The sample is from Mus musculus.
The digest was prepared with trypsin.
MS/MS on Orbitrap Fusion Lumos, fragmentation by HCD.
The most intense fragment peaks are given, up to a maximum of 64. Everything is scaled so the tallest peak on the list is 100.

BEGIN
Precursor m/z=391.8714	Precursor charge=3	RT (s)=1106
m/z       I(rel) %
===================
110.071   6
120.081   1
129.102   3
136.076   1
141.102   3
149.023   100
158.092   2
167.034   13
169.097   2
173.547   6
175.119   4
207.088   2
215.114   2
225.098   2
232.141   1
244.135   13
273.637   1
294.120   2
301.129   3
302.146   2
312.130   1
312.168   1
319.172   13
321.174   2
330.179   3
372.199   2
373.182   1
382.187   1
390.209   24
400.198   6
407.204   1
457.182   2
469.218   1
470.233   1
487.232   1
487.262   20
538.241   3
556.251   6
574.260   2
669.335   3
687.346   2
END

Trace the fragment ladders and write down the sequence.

With a charge of 3+, the precursor at m/z 391.8714 amounts to 1172.592 Da as a neutral molecule.

y ladder from the C-terminus, baseline water + proton = 19.018:
y1 175.119: +156.101 = R
y2 232.141: +57.022 = G
y3 319.172: +87.031 = S
y4 390.209: +71.037 = A
y5 487.262: +97.053 = P
Going from the last y ion to the whole peptide (MH+): 686.34 = an unresolved gap

Take a proton (1.007) as the start and read the b series from the N-terminus:
b? 400.198: +399.191 = an unresolved gap
b? 487.232: +87.034 = S
b? 574.260: +87.028 = S
b? 687.346: +113.086 = L/I

These singly charged ions give only part of the sequence: [399.191]SSLPASGR. Mass does not tell L from I, so L stands for either.

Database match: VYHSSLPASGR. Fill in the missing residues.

Gap 399.191 -> VYH (399.191)
The whole peptide comes to 1172.594 Da, against 1172.592 measured.

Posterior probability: 0.99
Fragment assignments: immonium H at 110.071, immonium Y at 136.076, internal PA-CO at 141.102, y1-NH3 at 158.092, internal PA at 169.097, y1 at 175.119, internal HS-H2O at 207.088, y2-NH3 at 215.114, internal HS at 225.098, y2 at 232.141, y5^2 at 244.135, internal HSS-H2O at 294.120, internal YH at 301.129, y3-NH3 at 302.146, internal HSS at 312.130, y3 at 319.172, a3 at 372.199, y4-NH3 at 373.182, b3-H2O at 382.187, y4 at 390.209, b3 at 400.198, b4-H2O at 469.218, y5-NH3 at 470.233, b4 at 487.232, y5 at 487.262, b5-H2O at 556.251, b5 at 574.260, b6-H2O at 669.335, b6 at 687.346